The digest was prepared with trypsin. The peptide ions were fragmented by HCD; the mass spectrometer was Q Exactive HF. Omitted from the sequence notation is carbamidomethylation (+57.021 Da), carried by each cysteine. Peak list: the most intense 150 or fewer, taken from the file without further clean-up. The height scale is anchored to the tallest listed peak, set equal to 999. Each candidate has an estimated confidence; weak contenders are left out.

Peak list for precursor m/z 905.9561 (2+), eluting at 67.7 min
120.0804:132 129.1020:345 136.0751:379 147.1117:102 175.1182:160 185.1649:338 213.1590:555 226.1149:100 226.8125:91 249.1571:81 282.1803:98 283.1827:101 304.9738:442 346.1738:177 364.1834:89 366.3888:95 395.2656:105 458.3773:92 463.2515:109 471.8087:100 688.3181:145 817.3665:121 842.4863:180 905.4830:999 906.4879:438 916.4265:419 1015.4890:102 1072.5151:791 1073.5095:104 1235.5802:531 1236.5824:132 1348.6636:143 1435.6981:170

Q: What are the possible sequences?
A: VLYSLYGVVEHSGTMR 99%

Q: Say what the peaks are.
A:
m/z 136.0751: immonium Y
m/z 175.1182: y1
m/z 185.1649: a2
m/z 213.1590: b2
m/z 346.1738: internal-LYS-H2O
m/z 364.1834: internal-LYS
m/z 463.2515: b4
m/z 688.3181: y6
m/z 817.3665: y7
m/z 916.4265: y8
m/z 1015.4890: y9
m/z 1072.5151: y10
m/z 1073.5095: y10 isotope
m/z 1235.5802: y11
m/z 1236.5824: y11 isotope
m/z 1348.6636: y12
m/z 1435.6981: y13

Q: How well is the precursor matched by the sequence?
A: Expected m/z 905.9615; deviation -5.9 ppm.